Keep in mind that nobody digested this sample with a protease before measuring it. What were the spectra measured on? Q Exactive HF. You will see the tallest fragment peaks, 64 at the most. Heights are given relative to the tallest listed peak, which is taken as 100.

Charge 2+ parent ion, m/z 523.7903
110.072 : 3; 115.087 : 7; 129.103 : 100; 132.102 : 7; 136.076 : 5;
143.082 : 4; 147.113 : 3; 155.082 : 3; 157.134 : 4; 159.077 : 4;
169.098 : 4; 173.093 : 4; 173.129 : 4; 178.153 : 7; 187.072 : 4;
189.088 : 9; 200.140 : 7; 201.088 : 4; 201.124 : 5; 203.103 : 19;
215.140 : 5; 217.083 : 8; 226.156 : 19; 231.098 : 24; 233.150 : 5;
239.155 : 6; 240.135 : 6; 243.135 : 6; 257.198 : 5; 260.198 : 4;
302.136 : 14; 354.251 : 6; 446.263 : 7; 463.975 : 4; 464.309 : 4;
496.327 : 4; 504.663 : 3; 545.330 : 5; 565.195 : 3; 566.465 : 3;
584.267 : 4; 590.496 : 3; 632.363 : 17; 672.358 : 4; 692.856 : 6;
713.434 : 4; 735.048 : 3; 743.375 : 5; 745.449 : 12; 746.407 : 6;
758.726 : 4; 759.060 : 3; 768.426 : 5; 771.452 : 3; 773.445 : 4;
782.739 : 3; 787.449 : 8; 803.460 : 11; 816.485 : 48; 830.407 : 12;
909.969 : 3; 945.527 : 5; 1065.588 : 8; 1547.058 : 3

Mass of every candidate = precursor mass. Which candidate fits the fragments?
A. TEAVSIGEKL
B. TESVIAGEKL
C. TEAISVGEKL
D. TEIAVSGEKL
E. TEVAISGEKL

TEAISVGEKL, labeled C.

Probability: 99%
Identified fragments: y8 at 816.485, b2 at 231.098, a2 at 203.103, y6 at 632.363, b3 at 302.136, y7 at 745.449, y4 at 446.263, y1 at 132.102, y5 at 545.330, y9 at 945.527, y2 at 260.198